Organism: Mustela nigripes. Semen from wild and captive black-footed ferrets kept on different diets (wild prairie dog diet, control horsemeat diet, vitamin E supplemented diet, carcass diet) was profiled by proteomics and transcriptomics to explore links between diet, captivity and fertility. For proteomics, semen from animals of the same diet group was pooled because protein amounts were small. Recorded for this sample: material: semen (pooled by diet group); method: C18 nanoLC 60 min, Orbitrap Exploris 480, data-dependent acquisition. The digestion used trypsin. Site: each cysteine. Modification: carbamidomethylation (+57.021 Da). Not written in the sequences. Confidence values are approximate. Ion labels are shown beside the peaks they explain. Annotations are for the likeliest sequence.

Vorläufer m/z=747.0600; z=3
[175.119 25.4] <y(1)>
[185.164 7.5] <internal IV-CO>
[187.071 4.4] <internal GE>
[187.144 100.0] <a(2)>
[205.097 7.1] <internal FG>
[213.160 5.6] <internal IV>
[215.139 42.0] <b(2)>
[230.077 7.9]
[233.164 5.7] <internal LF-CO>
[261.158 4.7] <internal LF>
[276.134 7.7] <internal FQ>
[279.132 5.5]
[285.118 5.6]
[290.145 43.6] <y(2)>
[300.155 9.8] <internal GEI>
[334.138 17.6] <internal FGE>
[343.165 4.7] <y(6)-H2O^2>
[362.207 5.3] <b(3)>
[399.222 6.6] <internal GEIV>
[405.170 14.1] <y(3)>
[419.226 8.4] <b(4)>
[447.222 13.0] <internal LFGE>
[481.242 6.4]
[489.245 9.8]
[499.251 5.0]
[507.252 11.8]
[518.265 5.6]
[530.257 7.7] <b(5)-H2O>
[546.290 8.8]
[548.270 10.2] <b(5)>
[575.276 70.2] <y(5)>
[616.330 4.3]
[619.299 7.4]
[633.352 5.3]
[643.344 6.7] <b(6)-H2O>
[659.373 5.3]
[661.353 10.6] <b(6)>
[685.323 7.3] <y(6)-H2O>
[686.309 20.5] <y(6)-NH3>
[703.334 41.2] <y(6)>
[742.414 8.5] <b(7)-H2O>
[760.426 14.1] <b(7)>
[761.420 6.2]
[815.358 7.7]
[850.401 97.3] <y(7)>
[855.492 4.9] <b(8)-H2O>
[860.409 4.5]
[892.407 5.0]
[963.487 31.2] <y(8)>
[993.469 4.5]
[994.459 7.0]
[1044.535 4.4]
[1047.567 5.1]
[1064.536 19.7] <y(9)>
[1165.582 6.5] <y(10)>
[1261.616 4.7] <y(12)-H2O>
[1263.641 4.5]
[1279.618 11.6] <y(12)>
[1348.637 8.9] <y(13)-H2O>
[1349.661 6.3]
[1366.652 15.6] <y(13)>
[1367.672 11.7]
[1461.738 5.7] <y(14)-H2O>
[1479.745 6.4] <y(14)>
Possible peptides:
1. TLFGEIVLSGGTTLFQGLDDR	99%
Mods: none | Elemental formula: C100H159N25O33 | Monoisotopic mass: 2238.1532 Da | Explained intensity: 83% | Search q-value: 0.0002 | Protein: Actin-related protein T2 (ACTRT2, M3Z8W5) | Position in protein: 294-314 | Precursor neutral mass: 2238.158 Da